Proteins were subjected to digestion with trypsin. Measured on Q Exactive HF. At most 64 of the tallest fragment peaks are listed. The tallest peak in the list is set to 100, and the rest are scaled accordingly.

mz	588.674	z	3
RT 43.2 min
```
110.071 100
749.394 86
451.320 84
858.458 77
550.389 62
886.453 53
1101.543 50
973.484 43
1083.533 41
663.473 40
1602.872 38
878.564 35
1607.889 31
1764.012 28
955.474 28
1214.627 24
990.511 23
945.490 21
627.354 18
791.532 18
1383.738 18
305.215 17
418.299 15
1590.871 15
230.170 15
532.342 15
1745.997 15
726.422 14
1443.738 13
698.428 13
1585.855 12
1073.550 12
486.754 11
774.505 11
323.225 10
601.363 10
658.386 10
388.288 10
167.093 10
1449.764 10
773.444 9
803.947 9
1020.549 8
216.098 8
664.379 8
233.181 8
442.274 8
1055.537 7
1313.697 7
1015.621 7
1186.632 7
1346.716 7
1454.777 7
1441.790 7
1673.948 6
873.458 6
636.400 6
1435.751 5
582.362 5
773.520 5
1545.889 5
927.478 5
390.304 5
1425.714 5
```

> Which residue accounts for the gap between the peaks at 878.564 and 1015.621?
The interval measures 137.057 and matches histidine (H), residue mass 137.059.

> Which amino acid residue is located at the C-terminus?
Lysine, symbol K.

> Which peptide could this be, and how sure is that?
[TMTpro]-LNC[Carbamidomethyl]GHSQLVK[TMTpro] (prob. 99%)

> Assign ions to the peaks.
* 451.320 = y1
* 550.389 = y2
* 663.473 = y3
* 791.532 = y4
* 878.564 = y5
* 1015.621 = y6
* 1346.716 = y9
* 418.299 = b1
* 532.342 = b2
* 749.394 = b4
* 886.453 = b5
* 973.484 = b6
* 1101.543 = b7
* 1214.627 = b8
* 1313.697 = b9
* 773.520 = y4-H2O
* 774.505 = y4-NH3
* 955.474 = b6-H2O
* 1083.533 = b7-H2O
* 390.304 = a1
* 664.379 = a3
* 858.458 = a5
* 945.490 = a6
* 1073.550 = a7
* 1186.632 = a8
* 1764.012 = precursor
* 216.098 = int(SQ)
* 110.071 = Imm-H
* 305.215 = whole tag

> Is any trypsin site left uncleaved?
None.

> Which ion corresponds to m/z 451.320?
m/z 451.320 is y1: the last residue (K), charge 1+.

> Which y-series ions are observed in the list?
y1, y2, y3, y4, y5, y6 and y9.

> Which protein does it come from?
NFX1-type zinc finger-containing protein 1 (Znfx1, Q7TP99), residues 1510 to 1519.